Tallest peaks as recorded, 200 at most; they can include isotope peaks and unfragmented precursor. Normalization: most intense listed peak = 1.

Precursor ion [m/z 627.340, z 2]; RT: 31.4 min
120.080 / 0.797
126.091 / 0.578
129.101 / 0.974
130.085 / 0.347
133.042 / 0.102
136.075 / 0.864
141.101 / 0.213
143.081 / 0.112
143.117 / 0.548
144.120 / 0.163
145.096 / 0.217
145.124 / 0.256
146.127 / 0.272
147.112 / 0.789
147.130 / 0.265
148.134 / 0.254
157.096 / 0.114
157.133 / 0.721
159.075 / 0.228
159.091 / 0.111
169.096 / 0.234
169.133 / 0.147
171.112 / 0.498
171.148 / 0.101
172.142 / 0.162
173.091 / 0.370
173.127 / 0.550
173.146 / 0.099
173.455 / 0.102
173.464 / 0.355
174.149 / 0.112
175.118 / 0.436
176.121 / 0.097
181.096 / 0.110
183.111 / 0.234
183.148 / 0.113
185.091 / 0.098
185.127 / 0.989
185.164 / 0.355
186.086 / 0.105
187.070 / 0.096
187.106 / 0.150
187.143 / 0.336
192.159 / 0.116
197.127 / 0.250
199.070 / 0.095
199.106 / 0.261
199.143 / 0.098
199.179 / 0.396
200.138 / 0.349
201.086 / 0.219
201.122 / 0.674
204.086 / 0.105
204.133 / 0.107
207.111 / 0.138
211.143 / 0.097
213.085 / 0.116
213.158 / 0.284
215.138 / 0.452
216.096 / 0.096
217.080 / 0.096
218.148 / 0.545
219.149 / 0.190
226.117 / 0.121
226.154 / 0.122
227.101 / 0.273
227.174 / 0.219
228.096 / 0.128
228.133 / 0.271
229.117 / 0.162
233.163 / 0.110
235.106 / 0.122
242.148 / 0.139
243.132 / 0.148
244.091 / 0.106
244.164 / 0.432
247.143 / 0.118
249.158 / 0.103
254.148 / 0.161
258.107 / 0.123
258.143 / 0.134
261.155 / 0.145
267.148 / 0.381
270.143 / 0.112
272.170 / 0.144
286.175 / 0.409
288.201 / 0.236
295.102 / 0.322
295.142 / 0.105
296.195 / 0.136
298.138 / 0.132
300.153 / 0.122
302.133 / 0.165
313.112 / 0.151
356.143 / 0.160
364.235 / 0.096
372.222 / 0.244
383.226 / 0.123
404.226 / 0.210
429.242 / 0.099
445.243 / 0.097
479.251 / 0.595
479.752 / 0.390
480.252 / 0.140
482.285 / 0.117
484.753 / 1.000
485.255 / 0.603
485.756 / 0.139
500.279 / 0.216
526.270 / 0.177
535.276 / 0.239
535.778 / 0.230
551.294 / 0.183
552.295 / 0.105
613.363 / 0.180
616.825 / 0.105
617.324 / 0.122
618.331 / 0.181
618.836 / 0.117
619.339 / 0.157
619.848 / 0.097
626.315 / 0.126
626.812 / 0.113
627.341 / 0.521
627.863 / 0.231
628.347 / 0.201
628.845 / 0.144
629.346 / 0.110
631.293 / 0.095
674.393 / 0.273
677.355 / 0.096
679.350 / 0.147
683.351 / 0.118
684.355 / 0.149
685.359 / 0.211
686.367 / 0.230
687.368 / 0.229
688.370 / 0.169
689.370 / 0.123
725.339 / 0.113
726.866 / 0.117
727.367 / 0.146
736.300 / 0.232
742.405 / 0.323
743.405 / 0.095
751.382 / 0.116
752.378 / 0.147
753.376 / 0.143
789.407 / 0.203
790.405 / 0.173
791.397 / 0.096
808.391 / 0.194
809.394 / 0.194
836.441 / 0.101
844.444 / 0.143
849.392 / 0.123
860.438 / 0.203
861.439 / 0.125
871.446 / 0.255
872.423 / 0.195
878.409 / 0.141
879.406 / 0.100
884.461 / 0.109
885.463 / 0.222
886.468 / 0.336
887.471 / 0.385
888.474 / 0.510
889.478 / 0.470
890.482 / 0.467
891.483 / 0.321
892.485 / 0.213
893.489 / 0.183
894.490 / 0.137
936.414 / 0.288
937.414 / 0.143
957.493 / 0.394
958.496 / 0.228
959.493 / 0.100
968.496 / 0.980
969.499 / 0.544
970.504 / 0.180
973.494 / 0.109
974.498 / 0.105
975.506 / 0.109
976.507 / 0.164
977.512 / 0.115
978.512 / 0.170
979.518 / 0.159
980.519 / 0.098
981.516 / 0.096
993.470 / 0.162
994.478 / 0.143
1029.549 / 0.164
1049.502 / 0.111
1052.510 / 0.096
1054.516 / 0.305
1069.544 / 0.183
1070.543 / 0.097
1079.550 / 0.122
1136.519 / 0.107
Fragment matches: 129.101 y1-H2O, 130.085 y1-NH3, 147.112 y1, 157.133 a2, 185.127 b2, 226.154 y2-H2O, 244.164 y2, 286.175 b3, 356.143 int PEE, 383.226 b4, 429.242 y4, 484.753 y9++, 485.255 y9++ iso1, 485.756 y9++ iso2, 500.279 y5, 526.270 y10-H2O++, 535.276 y10++, 535.778 y10++ iso1, 613.363 y6, 618.331 parent-H2O++, 618.836 parent-H2O++ iso1, 619.339 parent-H2O++ iso2, 627.341 parent++, 742.405 y7, 743.405 y7 iso1, 871.446 y8, 968.496 y9, 969.499 y9 iso1, 970.504 y9 iso2, 1052.510 y10-NH3, 1069.544 y10, 1070.543 y10 iso1
Best candidate: ALTPEEIANAPK
Assignment confidence: confident, 99%
Modifications: none; Cleavages seen: 9 of 11; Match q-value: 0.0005; Cleavage: one end was not made by the enzyme; Residues the ladder does not order: A1-L2, N9-A10

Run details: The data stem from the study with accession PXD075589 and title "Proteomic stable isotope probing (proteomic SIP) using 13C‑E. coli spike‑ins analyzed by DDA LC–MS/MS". Fecal and culture pellets lysed in SDS/DTT with sonication, TCA/acetone precipitation, urea resolubilisation, iodoacetamide alkylation, FASP trypsin digestion, desalting; spike-in mixes analysed by nanoLC-MS/MS (XSelect CSH C18) on Orbitrap Fusion in DDA mode. Recorded for this sample: organism: mouse gut microbiome with Escherichia coli spike-in; material: feces peptides spiked with E. coli peptides; treatment: 13C-labeled E. coli peptide spike-in; dose: 50 atom% 13C. Proteolytic enzyme: trypsin. Spectra were recorded on Orbitrap Fusion using HCD fragmentation.